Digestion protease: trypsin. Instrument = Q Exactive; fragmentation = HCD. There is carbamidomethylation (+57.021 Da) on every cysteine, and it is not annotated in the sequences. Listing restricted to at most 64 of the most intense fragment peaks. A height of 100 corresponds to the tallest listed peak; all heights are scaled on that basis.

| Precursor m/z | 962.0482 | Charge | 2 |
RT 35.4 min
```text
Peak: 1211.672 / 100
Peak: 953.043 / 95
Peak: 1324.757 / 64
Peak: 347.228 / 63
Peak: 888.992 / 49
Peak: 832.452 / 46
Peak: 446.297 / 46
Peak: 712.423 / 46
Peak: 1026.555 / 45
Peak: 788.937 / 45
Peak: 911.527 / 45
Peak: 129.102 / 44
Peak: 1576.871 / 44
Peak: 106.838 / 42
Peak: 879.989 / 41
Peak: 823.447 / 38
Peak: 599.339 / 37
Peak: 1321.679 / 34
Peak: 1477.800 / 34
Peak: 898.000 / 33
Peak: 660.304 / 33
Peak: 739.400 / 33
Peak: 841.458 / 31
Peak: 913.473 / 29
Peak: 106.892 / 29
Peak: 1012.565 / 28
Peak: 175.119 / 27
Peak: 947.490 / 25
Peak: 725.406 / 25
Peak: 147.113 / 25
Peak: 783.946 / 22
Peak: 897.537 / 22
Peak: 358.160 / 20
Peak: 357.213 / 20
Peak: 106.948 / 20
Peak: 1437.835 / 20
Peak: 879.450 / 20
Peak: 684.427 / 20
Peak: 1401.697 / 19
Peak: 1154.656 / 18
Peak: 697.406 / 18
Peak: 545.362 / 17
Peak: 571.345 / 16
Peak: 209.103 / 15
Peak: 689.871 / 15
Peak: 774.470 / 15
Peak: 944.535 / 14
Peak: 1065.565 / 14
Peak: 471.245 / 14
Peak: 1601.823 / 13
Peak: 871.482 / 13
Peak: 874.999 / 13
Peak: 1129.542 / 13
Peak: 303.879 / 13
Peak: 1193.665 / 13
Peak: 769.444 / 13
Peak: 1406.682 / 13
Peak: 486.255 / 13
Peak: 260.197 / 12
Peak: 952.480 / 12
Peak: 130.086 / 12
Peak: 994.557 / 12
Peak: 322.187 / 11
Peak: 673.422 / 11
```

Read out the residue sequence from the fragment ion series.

The precursor appears at m/z 962.0482 with charge 2+; its neutral mass is 1922.082 Da.

y series, read from the C-terminus, beginning at water plus a proton (19.018):
y1 147.113: +128.095 = K
y2 260.197: +113.084 = L/I
y3 347.228: +87.031 = S
y4 446.297: +99.069 = V
y5 545.362: +99.065 = V
y6 673.422: +128.060 = Q
y7 774.470: +101.048 = T
y8 911.527: +137.057 = H
y9 1026.555: +115.028 = D
y10 1154.656: +128.101 = K
y11 1211.672: +57.016 = G
y12 1324.757: +113.085 = L/I
y13 1437.835: +113.078 = L/I
Last y ion to whole peptide (MH+): 485.25 = a gap of unknown composition

We read the b series from the N-terminus, starting from a proton (1.007):
b ion 357.213: +356.206 = a gap of unknown composition
b ion 486.255: +129.042 = E
b ion 599.339: +113.084 = L/I
b ion 712.423: +113.084 = L/I
b ion 769.444: +57.021 = G
b ion 897.537: +128.093 = K
b ion 1012.565: +115.028 = D
b ion 1477.800: +465.235 = a gap of unknown composition
b ion 1576.871: +99.071 = V
From the last b ion up to MH+ less water: 328.21 = a gap of unknown composition

That gives [gap 356.206]ELLGKDHTQVVSLK; these steps do not settle the rest. Mass does not tell L from I, so L stands for either.

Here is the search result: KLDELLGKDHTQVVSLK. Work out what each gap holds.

- KLD: calculated 356.206, observed 356.206
Its calculated mass is 1922.084 Da, and the precursor gives 1922.082.

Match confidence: very strong, 99%
Marked peaks:
| m/z | ion |
|---|---|
| 129.10 | y1-H2O |
| 130.09 | y1-NH3 |
| 147.11 | y1 |
| 260.20 | y2 |
| 347.23 | y3 |
| 357.21 | b3 |
| 358.16 | int LDE |
| 446.30 | y4 |
| 471.25 | int LDEL |
| 486.26 | b4 |
| 545.36 | y5 |
| 571.35 | a5 |
| 599.34 | b5 |
| 673.42 | y6 |
| 684.43 | a6 |
| 689.87 | b12²⁺ |
| 712.42 | b6 |
| 739.40 | b13²⁺ |
| 769.44 | b7 |
| 774.47 | y7 |
| 783.95 | y14²⁺ |
| 788.94 | b14²⁺ |
| 823.45 | b15-H2O²⁺ |
| 832.45 | b15²⁺ |
| 841.46 | y15²⁺ |
| 879.99 | b16-H2O²⁺ |
| 888.99 | b16²⁺ |
| 897.54 | b8 |
| 898.00 | y16²⁺ |
| 911.53 | y8 |
| 953.04 | prec-H2O²⁺ |
| 994.56 | b9-H2O |
| 1012.57 | b9 |
| 1026.56 | y9 |
| 1154.66 | y10 |
| 1193.67 | y11-H2O |
| 1211.67 | y11 |
| 1324.76 | y12 |
| 1437.84 | y13 |
| 1477.80 | b13 |
| 1576.87 | b14 |